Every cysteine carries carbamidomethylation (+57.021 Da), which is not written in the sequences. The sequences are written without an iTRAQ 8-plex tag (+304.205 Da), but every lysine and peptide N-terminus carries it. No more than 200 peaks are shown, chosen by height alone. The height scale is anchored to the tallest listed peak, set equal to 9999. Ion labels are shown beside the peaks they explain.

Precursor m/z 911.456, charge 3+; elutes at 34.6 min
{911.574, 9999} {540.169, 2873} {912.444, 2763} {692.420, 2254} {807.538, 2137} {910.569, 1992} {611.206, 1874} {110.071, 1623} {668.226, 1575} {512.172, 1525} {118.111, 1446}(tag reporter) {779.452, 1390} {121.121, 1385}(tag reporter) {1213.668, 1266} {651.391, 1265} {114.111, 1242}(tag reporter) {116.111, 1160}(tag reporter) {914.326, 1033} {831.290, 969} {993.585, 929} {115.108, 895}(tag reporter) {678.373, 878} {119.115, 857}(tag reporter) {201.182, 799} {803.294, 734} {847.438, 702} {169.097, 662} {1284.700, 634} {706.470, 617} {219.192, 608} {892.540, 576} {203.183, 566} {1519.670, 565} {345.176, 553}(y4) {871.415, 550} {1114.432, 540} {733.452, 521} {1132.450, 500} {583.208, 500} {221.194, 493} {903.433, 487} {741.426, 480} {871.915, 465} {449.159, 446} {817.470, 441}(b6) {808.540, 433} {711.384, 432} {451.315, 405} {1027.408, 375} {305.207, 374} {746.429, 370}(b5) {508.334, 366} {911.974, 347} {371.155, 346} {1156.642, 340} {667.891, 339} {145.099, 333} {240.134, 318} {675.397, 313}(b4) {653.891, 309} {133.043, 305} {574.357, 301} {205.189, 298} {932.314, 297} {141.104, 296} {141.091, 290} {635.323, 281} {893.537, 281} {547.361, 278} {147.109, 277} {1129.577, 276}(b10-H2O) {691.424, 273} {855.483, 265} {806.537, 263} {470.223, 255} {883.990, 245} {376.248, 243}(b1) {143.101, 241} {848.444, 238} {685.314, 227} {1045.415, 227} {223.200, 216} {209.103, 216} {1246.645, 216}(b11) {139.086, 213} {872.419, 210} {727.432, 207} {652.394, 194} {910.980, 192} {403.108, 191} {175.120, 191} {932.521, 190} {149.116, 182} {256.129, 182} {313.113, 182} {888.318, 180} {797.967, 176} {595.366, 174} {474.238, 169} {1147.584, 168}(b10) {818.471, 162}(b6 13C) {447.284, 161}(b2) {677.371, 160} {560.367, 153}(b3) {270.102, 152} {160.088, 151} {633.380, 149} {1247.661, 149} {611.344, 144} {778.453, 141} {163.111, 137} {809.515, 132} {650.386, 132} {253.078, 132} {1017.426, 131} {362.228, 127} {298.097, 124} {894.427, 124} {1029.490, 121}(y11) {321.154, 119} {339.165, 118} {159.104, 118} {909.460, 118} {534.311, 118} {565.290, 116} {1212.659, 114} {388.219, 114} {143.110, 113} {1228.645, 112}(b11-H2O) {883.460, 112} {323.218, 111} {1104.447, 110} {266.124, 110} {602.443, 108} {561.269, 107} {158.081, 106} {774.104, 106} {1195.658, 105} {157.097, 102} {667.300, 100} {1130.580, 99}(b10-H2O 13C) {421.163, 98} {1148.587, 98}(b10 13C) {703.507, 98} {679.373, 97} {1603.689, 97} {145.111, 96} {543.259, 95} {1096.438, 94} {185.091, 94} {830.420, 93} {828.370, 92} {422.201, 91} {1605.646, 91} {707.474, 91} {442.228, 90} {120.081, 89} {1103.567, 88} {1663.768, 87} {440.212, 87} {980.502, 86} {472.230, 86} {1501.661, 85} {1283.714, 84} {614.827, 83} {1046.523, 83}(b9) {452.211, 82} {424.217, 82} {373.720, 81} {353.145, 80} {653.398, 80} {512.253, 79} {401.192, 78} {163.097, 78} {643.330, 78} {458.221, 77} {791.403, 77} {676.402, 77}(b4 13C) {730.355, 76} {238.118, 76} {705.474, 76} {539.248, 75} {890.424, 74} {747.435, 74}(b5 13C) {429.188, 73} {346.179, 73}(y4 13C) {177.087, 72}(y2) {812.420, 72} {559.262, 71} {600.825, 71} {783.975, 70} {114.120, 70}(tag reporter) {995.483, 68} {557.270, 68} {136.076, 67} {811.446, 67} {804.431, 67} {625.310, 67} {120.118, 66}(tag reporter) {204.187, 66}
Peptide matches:
1. AALDAAN[Deamidated]GGTVPASTTPGTDVSQPAAS (75%)
Observed mass: 2731.346 Da

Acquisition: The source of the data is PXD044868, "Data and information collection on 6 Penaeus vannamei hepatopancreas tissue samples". Sample: Penaeus vannamei. The protein sample was treated with trypsin for digestion. The measurements were made on Q Exactive HF.